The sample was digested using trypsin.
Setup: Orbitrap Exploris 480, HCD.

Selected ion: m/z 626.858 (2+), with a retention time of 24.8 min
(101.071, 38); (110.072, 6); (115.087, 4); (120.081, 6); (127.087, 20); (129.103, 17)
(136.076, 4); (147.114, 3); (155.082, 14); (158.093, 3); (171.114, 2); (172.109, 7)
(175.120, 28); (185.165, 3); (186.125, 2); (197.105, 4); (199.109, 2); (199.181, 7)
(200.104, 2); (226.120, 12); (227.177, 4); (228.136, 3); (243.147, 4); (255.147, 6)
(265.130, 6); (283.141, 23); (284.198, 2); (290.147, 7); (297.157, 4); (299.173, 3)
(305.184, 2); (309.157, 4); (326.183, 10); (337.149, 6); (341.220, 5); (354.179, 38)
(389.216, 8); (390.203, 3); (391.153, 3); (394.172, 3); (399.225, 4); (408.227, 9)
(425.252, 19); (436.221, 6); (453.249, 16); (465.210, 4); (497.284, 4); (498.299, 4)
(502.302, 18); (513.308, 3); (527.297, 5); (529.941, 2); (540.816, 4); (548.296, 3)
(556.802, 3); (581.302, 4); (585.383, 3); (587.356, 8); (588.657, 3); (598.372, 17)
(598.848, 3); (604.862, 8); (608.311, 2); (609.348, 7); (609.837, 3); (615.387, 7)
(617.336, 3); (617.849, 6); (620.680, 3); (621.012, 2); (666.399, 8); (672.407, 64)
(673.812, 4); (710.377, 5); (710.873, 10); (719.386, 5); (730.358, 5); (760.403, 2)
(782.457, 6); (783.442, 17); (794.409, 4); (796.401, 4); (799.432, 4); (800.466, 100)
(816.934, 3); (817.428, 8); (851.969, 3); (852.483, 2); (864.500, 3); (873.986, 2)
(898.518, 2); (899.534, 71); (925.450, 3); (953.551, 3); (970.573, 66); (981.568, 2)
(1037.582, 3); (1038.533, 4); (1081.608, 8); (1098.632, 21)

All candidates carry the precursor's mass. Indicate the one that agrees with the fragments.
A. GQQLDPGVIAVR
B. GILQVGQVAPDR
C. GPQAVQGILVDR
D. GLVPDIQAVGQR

C fits best. Matched b and y ion counts: 1 for A, 4 for B, 16 for C and 2 for D.

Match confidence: firm
Annotated peaks: 101.071 (immonium Q), 127.087 (a2), 155.082 (b2), 158.093 (y1-NH3), 171.114 (int. AV), 172.109 (int. QA-CO), 175.120 (y1), 199.181 (int. IL-CO), 200.104 (int. QA), 226.120 (int. PQ), 227.177 (int. IL), 228.136 (int. VQ), 255.147 (a3), 265.130 (b3-H2O), 283.141 (b3), 284.198 (int. GIL), 290.147 (y2), 297.157 (int. PQA), 299.173 (int. QAV), 326.183 (a4), 337.149 (b4-NH3), 354.179 (b4), 389.216 (y3), 425.252 (a5), 436.221 (b5-NH3), 453.249 (b5), 502.302 (y4), 540.816 (y10-H2O²⁺), 581.302 (b6), 615.387 (y5), 617.849 (parent-H2O²⁺), 672.407 (y6), 782.457 (y7-H2O), 783.442 (y7-NH3), 800.466 (y7), 864.500 (b9), 899.534 (y8), 953.551 (y9-NH3), 970.573 (y9), 1081.608 (y10-NH3), 1098.632 (y10)